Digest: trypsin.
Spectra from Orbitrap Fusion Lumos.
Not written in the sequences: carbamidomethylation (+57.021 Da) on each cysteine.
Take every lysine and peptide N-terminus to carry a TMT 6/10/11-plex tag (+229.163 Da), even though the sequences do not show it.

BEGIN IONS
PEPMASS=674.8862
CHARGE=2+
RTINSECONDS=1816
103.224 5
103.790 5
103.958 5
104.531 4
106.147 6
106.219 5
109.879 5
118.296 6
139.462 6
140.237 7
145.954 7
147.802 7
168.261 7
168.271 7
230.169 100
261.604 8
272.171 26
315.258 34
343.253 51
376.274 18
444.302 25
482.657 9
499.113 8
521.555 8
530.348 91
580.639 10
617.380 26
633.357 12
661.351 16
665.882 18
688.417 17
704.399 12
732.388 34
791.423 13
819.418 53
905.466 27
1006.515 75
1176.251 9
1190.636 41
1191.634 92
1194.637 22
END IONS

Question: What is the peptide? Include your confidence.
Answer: ITGCASPGK
Confidence: 0.99

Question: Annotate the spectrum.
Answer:
230.169  whole tag
530.348  y3
1006.515  y8
819.418  b6
343.253  b1
315.258  a1
732.388  b5
905.466  y7
617.380  y4
444.302  b2
665.882  parent-18^2
376.274  y1
688.417  y5
661.351  b4
791.423  a6
633.357  a4